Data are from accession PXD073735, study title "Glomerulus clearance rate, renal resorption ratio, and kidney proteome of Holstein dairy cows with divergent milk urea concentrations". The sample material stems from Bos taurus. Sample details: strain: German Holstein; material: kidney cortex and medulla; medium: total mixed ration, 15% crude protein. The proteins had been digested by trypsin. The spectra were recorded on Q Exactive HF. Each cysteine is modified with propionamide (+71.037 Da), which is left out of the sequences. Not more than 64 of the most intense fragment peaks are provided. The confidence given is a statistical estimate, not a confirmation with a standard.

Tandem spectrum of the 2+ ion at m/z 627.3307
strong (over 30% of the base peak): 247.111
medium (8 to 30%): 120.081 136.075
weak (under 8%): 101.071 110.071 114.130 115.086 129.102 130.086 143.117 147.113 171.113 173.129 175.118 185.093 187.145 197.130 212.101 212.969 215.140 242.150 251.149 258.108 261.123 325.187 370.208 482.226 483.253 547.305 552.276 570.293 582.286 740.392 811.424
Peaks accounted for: 247.11 y2, 242.15 b3, 370.21 b4, 570.29 b6, 740.39 b8, 811.42 b9, 482.23 b5-NH3, 552.28 b6-H2O, 101.07 a2, 143.12 int(GL-CO), 171.11 int(GL), 197.13 int(PV), 258.11 int(QE)
Putative peptide: AGLQEAGLAPVPM - 99%
PTMs: none
Formula: C55H92N14O17S
Share of listed intensity explained: 57%
Bonds covered: 6 of 12
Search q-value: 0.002
Protein: Uroporphyrinogen decarboxylase (UROD, A0AAA9RWR1)
Protein positions: 246-258
Taxon: Bos taurus
Termini: one end was not made by the enzyme
Stretches of unproven order: A1-L3, E5-A6, G7-L8, P10-V11, P12-M13